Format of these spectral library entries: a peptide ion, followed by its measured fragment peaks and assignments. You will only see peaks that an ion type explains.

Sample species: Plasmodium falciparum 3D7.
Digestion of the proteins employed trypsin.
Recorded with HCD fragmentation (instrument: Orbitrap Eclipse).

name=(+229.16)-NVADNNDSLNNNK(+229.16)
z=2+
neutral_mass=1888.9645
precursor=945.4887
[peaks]
230.170 [999] <tag ion>
344.213 [483] <b1>
629.345 [217] <b4>
415.286 [186] <a2>
443.281 [184] <b2>
376.275 [157] <y1>
316.218 [141] <a1>
514.318 [117] <b3>
490.318 [104] <y2>
972.456 [96] <b7>
604.361 [82] <y3>
718.404 [79] <y4>
918.518 [72] <y6>
1059.487 [56] <b8>
743.387 [42] <b5>
857.429 [34] <b6>
955.430 [30] <b7-NH3>
701.377 [30] <y4-NH3>
831.487 [27] <y5>
473.292 [26] <y2-NH3>
1041.477 [26] <b8-H2O>
229.093 [24] <internal NN>
344.120 [23] <internal DNN>
587.334 [22] <y3-NH3>
936.974 [21] <precursor-NH3++>
901.490 [21] <y6-NH3>
1261.629 [20] <y9>
230.077 [18] <internal DN>
1286.613 [18] <b10>
1042.463 [18] <b8-NH3>
1244.603 [17] <y9-NH3>
1031.493 [17] <a8>
486.323 [16] <a3>
1147.590 [16] <y8>
612.318 [15] <b4-NH3>
1033.545 [15] <y7>
Confidence: secure, 99%